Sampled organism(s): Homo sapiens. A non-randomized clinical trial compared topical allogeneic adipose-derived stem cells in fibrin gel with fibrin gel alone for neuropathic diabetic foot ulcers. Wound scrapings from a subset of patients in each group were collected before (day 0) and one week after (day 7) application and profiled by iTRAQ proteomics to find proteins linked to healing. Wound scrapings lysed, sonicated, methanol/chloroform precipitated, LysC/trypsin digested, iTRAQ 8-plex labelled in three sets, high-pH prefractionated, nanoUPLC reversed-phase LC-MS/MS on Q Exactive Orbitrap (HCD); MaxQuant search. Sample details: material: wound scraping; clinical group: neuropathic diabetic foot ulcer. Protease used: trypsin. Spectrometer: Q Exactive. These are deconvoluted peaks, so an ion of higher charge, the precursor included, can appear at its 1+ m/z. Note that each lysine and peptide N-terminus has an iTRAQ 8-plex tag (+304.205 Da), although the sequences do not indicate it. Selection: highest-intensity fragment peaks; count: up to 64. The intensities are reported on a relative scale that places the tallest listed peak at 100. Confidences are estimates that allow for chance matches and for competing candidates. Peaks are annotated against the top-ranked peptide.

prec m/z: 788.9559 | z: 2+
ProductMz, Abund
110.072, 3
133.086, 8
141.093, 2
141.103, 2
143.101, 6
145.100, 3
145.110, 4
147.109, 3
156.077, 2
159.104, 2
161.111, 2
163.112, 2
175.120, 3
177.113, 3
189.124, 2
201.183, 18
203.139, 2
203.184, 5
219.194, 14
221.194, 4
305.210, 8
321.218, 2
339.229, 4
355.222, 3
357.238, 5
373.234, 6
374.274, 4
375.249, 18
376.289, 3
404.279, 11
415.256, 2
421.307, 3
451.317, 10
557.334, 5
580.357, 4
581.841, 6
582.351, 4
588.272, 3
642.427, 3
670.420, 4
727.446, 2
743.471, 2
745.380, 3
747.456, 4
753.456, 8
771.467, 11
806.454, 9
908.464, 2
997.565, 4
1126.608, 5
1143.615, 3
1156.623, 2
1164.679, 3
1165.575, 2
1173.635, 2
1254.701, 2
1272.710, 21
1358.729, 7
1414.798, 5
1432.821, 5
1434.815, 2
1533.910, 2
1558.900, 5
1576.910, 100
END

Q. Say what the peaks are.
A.
451.32	y1
580.36	y2
806.45	y4
1173.64	y7
404.28	b1
557.33	b2
670.42	b3
771.47	b4
997.57	b6
1126.61	b7
1156.62	y7-NH3
753.46	b4-H2O
376.29	a1
642.43	a3
743.47	a4
1576.91	p
110.07	Imm-H
305.21	cleaved tag

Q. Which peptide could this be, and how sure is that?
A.
  VH[Oxidation]LTPEEK (very likely)

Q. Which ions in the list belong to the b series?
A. b1, b2, b3, b4, b6 and b7.

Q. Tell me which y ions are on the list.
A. y1, y2, y4 and y7.

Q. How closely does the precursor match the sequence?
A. The deviation from the calculated m/z of 788.9614 is -6.9 ppm.